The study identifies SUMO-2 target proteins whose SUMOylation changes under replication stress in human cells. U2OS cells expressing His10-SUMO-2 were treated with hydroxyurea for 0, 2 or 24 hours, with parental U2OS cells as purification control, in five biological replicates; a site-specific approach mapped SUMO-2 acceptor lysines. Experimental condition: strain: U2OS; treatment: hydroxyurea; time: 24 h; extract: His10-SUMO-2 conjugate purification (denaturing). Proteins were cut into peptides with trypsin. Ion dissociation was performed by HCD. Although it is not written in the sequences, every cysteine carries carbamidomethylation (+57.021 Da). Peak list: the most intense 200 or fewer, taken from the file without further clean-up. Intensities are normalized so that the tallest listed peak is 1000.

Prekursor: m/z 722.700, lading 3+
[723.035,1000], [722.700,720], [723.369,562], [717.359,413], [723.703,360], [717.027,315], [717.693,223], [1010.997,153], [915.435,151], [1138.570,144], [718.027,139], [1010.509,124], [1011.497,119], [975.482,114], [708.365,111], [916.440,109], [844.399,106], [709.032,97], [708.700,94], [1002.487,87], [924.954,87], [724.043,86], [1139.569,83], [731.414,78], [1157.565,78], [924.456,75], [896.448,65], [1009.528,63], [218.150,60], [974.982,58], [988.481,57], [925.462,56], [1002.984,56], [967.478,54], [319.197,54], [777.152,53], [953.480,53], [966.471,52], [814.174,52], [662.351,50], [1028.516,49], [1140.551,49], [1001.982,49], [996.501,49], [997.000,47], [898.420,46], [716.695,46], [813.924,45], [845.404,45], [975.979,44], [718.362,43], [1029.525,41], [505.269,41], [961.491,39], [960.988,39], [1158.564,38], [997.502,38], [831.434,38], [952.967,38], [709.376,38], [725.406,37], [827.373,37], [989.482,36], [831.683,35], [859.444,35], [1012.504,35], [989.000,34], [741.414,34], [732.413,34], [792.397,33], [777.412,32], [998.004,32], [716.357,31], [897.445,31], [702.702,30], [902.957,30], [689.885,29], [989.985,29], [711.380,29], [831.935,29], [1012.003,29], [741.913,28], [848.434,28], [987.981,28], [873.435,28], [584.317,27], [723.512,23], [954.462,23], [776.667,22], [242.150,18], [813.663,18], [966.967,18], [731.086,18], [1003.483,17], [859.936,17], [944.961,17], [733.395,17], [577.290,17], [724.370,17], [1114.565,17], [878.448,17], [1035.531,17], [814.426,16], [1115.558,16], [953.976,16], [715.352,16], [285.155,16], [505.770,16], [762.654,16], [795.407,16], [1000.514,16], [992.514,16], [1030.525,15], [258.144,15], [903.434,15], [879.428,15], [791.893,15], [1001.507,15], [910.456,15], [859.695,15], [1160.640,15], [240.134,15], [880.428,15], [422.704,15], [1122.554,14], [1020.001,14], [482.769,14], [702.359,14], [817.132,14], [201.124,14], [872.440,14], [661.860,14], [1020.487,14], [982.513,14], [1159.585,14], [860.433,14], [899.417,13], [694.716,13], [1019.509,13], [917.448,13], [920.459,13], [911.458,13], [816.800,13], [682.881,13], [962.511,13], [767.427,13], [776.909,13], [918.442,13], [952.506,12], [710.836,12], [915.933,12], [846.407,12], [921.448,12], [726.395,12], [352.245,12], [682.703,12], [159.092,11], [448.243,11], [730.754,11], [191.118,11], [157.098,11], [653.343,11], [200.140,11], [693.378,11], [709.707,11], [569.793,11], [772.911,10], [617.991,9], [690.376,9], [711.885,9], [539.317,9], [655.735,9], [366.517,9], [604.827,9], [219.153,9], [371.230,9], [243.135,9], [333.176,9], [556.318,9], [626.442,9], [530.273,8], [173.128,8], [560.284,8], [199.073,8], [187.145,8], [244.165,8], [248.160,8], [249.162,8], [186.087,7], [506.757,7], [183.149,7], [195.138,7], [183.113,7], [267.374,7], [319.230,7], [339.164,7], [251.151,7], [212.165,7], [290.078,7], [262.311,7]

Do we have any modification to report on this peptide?
Yes, report carbamylation on the N-terminus.

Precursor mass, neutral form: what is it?
2165.078 Da. Working: subtract the proton mass 1.00728 from the m/z, then multiply by 3.

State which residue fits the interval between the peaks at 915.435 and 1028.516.
The separation is 113.081, consistent with leucine or isoleucine (L/I) at residue mass 113.084.

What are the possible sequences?
(+43.01)-AAERIMEAIELYREETAK
Confidence: 99%

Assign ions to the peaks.
186.087 is b2, 200.140 is y2-18, 201.124 is y2-17, 218.150 is y2, 219.153 is y2 iso1, 243.135 is internal IE, 319.197 is y3, 422.704 is b7(2+), 448.243 is y4, 505.269 is y8(2+), 505.770 is y8(2+) iso1, 530.273 is internal ERIM, 556.318 is a5, 569.793 is y9(2+), 577.290 is y5, 584.317 is b5, 617.991 is y15(3+), 653.343 is y11-17(2+), 661.860 is y11(2+), 708.365 is b12-18(2+), 715.352 is b6, 716.357 is y6-17, 716.695 is prec-18(3+), 717.027 is prec-17(3+), 717.359 is prec-17(3+) iso1, 717.693 is prec-17(3+) iso2, 718.027 is prec-17(3+) iso3, 722.700 is prec(3+), 723.035 is prec(3+) iso1, 723.369 is prec(3+) iso2, 723.703 is prec(3+) iso3, 733.395 is y6, 791.893 is y13(2+), 795.407 is b13(2+), 827.373 is b7-17, 844.399 is b7, 845.404 is b7 iso1, 846.407 is b7 iso2, 848.434 is y14(2+), 878.448 is y7-18, 879.428 is y7-17, 880.428 is y7-17 iso1, 896.448 is y7, 897.445 is y7 iso1, 898.420 is b8-17, 899.417 is b8-17 iso1, 915.435 is b8, 916.440 is b8 iso1, 917.448 is b8 iso2, 924.456 is b15(2+), 924.954 is b15(2+) iso1, 925.462 is b15(2+) iso2, 966.471 is b16-17(2+), 966.967 is b16-17(2+) iso1, 974.982 is b16(2+), 975.482 is b16(2+) iso1, 975.979 is b16(2+) iso2, 982.513 is y16-17(2+), 992.514 is y8-17, 1001.982 is b17-17(2+), 1002.487 is b17-17(2+) iso1, 1002.984 is b17-17(2+) iso2, 1003.483 is b17-17(2+) iso3, 1009.528 is y8, 1010.509 is b17(2+), 1028.516 is b9, 1029.525 is b9 iso1, 1030.525 is b9 iso2, 1138.570 is y9, 1139.569 is y9 iso1, 1140.551 is b10-17, 1157.565 is b10, 1158.564 is b10 iso1